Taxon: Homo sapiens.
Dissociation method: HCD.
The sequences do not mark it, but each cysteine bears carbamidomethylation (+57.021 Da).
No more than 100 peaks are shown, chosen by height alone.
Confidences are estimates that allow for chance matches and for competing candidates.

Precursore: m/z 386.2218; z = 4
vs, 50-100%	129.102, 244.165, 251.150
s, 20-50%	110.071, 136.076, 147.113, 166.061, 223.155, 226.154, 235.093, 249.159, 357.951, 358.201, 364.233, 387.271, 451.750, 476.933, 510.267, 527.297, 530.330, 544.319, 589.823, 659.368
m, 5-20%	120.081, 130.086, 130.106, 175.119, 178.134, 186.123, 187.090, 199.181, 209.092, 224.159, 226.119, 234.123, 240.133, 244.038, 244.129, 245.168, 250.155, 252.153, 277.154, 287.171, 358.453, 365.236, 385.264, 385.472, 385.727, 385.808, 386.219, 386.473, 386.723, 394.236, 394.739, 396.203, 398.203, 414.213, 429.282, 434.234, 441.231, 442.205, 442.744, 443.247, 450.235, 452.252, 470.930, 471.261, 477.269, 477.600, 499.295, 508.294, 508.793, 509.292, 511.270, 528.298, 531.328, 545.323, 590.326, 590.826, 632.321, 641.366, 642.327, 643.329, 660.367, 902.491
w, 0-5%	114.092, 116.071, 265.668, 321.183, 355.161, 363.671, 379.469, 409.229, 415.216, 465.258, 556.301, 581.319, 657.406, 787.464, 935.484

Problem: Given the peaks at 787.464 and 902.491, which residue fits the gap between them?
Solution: The two peaks differ by 115.027; this matches aspartate (D), residue mass 115.027.

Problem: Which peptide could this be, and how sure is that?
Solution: IHIYLDKETGKPK
Estimated probability: 99%

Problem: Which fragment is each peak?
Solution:
- 147.11: y_1
- 244.17: y_2
- 429.28: y_4
- 530.33: y_5
- 265.67: y_5++
- 659.37: y_6
- 787.46: y_7
- 394.24: y_7++
- 902.49: y_8
- 451.75: y_8++
- 508.29: y_9++
- 589.82: y_10++
- 476.93: y_12+++
- 357.95: y_12++++
- 251.15: b_2
- 364.23: b_3
- 527.30: b_4
- 129.10: y_1-H2O
- 130.09: y_1-NH3
- 226.15: y_2-H2O
- 641.37: y_6-H2O
- 321.18: y_6-H2O++
- 442.74: y_8-H2O++
- 223.16: a_2
- 386.22: p++++
- 186.12: int. GK
- 244.13: int. DK
- 249.16: int. IY-CO
- 277.15: int. IY
- 287.17: int. TGK
- 414.21: int. HIY
- 110.07: imm(H)
- 136.08: imm(Y)
- 130.11: y_1-H2O 13C
- 224.16: a_2 13C
- 245.17: y_2 13C
- 252.15: b_2 13C
- 358.20: y_12++++ 13C
- 358.45: y_12++++ 13C2
- 365.24: b_3 13C
- 386.47: p++++ 13C
- 386.72: p++++ 13C2
- 394.74: y_7++ 13C
- 415.22: int. HIY 13C
- 443.25: y_8-H2O++ 13C
- 452.25: y_8++ 13C
- 477.27: y_12+++ 13C
- 477.60: y_12+++ 13C2
- 508.79: y_9++ 13C
- 509.29: y_9++ 13C2
- 528.30: b_4 13C
- 590.33: y_10++ 13C
- 590.83: y_10++ 13C2
- 660.37: y_6 13C